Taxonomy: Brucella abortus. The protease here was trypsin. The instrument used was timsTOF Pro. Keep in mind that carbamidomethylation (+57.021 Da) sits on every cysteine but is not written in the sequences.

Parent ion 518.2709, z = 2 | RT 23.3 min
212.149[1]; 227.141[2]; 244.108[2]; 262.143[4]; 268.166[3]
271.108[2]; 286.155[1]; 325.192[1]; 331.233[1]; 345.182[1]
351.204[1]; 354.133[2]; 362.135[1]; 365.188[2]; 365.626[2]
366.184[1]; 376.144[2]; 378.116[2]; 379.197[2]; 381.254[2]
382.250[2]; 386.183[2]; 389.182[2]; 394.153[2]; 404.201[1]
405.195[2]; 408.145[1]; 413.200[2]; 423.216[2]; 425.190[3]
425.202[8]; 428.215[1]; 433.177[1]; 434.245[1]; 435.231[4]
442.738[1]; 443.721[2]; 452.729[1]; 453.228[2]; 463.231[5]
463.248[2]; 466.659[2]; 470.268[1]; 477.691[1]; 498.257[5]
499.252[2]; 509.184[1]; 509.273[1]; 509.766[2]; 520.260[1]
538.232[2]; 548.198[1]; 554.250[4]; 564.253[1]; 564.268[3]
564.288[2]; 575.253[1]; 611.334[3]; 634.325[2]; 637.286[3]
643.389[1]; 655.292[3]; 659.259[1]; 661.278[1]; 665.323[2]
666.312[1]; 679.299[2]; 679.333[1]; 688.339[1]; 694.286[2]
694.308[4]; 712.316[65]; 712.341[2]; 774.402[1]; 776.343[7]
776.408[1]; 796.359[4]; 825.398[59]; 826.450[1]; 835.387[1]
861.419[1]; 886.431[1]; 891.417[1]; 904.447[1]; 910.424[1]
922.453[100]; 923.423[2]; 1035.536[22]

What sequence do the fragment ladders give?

The neutral mass is 1034.527 Da for the 2+ precursor at m/z 518.2709.

The y-ion series, read from the C-terminus, with a start of 19.018 (water plus a proton):
y2 262.143: +243.125 = a gap (could be D + K, or R + S, in either order)
y3 425.202: +163.059 = Y
y4 554.250: +129.048 = E
y5 655.292: +101.042 = T
y6 712.316: +57.024 = G
y7 825.398: +113.082 = L/I
y8 922.453: +97.055 = P
Final y -> MH+: 113.08 = L/I

The b ions, taken from the N-terminus, build up from a proton (1.007):
b? 381.254: +380.247 = a gap, left open
b? 611.334: +230.080 = a gap (could be E + T, in either order)
b? 774.402: +163.068 = Y
Spacing between the final b ion and MH+ minus water: 243.12 = a gap (could be D + K, or R + S, in either order)

Putting the steps together: LPLGTEY(243.125 Da). This is not a full sequence. Mass does not tell L from I, so L stands for either.

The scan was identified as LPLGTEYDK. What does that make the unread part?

DK weighs 243.122, for the gap of 243.125.
Whole peptide: calculated 1034.528 Da, measured 1034.527.

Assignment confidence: 99%
Ions assigned:
- 262.143: y2
- 268.166: PLG internal
- 381.254: b4
- 404.201: y7-H2O^2
- 413.200: y7^2
- 425.202: y3
- 452.729: y8-H2O^2
- 498.257: PLGTE internal
- 509.184: TEYD internal
- 509.273: prec-H2O^2
- 509.766: prec-NH3^2
- 554.250: y4
- 611.334: b6
- 637.286: y5-H2O
- 655.292: y5
- 694.308: y6-H2O
- 712.316: y6
- 774.402: b7
- 825.398: y7
- 904.447: y8-H2O
- 922.453: y8
- 1035.536: prec